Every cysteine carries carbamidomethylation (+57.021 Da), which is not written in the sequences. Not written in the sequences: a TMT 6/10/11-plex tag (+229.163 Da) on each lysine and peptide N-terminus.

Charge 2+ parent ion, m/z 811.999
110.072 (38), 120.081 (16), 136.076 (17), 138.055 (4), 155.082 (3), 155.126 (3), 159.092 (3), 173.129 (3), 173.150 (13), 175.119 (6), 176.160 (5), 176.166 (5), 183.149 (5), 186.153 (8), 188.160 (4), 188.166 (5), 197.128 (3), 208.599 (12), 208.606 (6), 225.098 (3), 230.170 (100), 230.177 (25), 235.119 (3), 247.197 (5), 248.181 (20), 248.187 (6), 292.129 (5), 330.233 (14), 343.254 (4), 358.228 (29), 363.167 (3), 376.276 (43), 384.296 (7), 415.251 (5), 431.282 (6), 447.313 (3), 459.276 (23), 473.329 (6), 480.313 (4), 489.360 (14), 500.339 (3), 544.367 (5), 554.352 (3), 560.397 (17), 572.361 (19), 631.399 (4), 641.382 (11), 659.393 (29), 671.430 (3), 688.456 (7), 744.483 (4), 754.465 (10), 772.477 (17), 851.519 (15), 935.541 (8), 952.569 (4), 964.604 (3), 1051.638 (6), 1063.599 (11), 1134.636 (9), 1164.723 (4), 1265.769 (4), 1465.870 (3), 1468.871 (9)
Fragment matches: y1 +K = 376.276, y2 +L = 489.360, y3 +A = 560.397, y4 +Q = 688.456, y5 +Y = 851.519, y6 +I = 964.604, y7 +S = 1051.638, y8 +L = 1164.723, y9 +T = 1265.769, b1 +Q = 358.228, b2 +T = 459.276, b3 +L = 572.361, b4 +S = 659.393, b5 +I = 772.477, b6 +Y = 935.541, b7 +Q = 1063.599, b8 +A = 1134.636, y4-NH3 = 671.430, b3-H2O = 554.352, b4-H2O = 641.382, b5-H2O = 754.465, a1 = 330.233, a2 = 431.282, a3 = 544.367, a4 = 631.399, a5 = 744.483, internal YQ = 292.129, internal YQA = 363.167, Y immonium = 136.076, cleaved tag = 230.170
Assignment: QTLSIYQALK (0.99)
PTMs: only the fixed ones
Chemical formula: C69[13C]8H129N15[15N]2O20
Monoisotopic mass: 1621.9809 Da
Intensity explained: 64%
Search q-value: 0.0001
From protein: Plectin (PLEC, Q15149)
Protein positions: 3839-3848
Measured neutral mass: 1621.983 Da

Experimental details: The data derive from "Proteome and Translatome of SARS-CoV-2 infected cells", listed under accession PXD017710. Sample source (organism): Homo sapiens. Sample conditions: run type: fraction series; material: cells; fraction: 8. Proteins were cut into peptides with trypsin. Instrument used: Q Exactive HF. Fragmentation used: HCD.